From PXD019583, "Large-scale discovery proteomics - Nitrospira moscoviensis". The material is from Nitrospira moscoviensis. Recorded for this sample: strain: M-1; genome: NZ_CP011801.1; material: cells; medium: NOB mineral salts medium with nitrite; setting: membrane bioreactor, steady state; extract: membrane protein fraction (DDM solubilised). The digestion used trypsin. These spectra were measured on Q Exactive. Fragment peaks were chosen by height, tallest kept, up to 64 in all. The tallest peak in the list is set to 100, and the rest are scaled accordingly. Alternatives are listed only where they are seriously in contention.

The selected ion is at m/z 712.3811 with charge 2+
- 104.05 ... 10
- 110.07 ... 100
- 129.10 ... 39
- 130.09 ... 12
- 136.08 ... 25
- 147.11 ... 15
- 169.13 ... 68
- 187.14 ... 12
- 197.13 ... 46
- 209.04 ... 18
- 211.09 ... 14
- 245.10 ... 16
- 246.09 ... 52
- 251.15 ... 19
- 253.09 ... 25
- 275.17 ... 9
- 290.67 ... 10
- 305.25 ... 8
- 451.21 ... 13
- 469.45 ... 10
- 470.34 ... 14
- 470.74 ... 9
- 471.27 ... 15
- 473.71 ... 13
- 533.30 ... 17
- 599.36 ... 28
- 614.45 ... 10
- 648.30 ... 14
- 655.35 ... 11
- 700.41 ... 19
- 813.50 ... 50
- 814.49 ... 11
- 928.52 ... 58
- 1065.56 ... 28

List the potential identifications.
MNLHDLTPARGAK
Probability correct: 99%

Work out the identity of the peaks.
104.05 M immonium, 110.07 H immonium, 129.10 y1-H2O, 130.09 y1-NH3, 147.11 y1, 246.09 b2, 251.15 int(LH), 253.09 int(HD), 275.17 y3, 533.30 y10++, 599.36 y6, 700.41 y7, 813.50 y8, 928.52 y9

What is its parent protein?
Large ribosomal subunit protein uL15 (rplO, A0A0K2G9M5), residues 1 to 13.

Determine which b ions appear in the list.
b2.

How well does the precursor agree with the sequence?
From the calculated m/z, 712.3774, an error of +5.2 ppm follows.